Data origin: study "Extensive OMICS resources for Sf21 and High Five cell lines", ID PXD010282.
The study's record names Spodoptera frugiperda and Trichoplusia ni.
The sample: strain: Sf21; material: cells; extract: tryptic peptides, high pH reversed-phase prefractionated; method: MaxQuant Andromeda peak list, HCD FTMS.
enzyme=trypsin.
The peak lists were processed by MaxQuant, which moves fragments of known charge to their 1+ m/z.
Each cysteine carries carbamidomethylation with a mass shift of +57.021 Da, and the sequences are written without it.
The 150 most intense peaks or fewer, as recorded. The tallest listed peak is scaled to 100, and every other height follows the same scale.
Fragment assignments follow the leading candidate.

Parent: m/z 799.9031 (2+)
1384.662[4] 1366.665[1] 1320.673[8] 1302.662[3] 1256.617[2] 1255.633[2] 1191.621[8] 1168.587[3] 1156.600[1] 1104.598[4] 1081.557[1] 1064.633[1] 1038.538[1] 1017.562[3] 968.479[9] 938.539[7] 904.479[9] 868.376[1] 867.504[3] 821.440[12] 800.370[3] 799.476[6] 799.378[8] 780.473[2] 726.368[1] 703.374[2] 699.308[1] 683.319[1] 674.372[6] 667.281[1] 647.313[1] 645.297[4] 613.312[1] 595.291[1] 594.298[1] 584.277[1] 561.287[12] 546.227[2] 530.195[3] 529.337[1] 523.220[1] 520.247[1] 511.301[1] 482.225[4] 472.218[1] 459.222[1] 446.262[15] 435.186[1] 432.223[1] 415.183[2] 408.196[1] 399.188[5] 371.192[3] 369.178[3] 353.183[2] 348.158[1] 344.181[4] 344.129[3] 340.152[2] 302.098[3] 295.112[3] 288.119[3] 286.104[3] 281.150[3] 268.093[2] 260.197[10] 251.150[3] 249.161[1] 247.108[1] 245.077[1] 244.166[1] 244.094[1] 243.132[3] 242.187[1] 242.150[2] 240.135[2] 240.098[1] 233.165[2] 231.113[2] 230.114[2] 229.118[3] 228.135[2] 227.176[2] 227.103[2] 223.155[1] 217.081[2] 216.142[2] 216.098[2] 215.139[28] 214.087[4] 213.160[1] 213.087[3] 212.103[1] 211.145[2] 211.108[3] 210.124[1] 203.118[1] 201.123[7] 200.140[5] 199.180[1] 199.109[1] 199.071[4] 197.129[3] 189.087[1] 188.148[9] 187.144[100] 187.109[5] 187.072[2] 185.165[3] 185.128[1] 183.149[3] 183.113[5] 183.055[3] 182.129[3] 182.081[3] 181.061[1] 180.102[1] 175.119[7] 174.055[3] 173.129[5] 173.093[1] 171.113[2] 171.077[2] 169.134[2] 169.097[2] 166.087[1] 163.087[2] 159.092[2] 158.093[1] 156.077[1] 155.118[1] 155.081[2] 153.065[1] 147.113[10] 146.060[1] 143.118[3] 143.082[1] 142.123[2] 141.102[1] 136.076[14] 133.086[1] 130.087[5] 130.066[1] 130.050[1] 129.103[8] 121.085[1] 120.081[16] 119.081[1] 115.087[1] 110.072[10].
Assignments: 147.11 -> y1 | 260.20 -> y2 | 446.26 -> y4 | 561.29 -> y5 | 674.37 -> y6 | 821.44 -> y7 | 968.48 -> y8 | 1081.56 -> y9 | 1168.59 -> y10 | 1255.63 -> y11 | 1384.66 -> y12 | 215.14 -> b2 | 344.18 -> b3 | 129.10 -> y1-H2O | 130.09 -> y1-NH3 | 242.19 -> y2-H2O | 904.48 -> y8-CH4SO | 1017.56 -> y9-CH4SO | 1104.60 -> y10-CH4SO | 1191.62 -> y11-CH4SO | 1320.67 -> y12-CH4SO | 1366.67 -> y12-H2O | 197.13 -> b2-H2O | 613.31 -> b6-H2O | 187.14 -> a2 | 173.13 -> internal-SI-CO | 183.11 -> internal-SI-H2O | 187.07 -> internal-GE | 189.09 -> internal-ES-CO | 199.07 -> internal-ES-H2O | 201.12 -> internal-SI | 217.08 -> internal-ES | 229.12 -> internal-ID | 243.13 -> internal-IE | 295.11 -> internal-M[+15.9949]F | 302.10 -> internal-DGE | 348.16 -> internal-SIM[+15.9949] | 408.20 -> internal-IM[+15.9949]F | 415.18 -> internal-IDGE | 523.22 -> internal-M[+15.9949]FID | 120.08 -> Imm-F | 121.09 -> Imm-F 13C | 188.15 -> a2 13C | 216.14 -> b2 13C
Peptide candidates: {"TIESSIM[+15.9949]FIDGELK": "99%"}
Mods: oxidation on M7
Elemental formula: C70H115N15O25S
Calculated monoisotopic mass: 1597.7909 Da
Explained intensity: 60%
Bonds covered: 11 of 13
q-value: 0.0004
Measured neutral mass: 1597.792 Da